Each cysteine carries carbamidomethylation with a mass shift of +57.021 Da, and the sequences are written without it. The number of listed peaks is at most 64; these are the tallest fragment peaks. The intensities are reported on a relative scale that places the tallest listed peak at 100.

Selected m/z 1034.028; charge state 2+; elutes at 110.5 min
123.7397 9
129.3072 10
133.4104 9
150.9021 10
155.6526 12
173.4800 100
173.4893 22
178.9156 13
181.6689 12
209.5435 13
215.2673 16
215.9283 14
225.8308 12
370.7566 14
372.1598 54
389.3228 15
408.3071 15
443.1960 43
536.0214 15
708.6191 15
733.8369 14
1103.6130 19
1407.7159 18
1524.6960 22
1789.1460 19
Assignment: (pyro)-QM(ox)LAVSATYPEFLANALTK [low, 60%]; alternatively something else [low, 40%]
Interpreted peaks: 372.1598 (b3) | 443.1960 (b4) | 1103.6130 (y10)

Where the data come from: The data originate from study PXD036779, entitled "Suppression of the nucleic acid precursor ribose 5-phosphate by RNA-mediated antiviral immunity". Sample species: Homo sapiens. Sample conditions: strain: HEK293 (PKR suppressed); material: cells; time: 48 h after transfection; extract: GFP-Trap pull-down, tryptic digest. Proteins were proteolysed with trypsin. MS instrument: Orbitrap Fusion.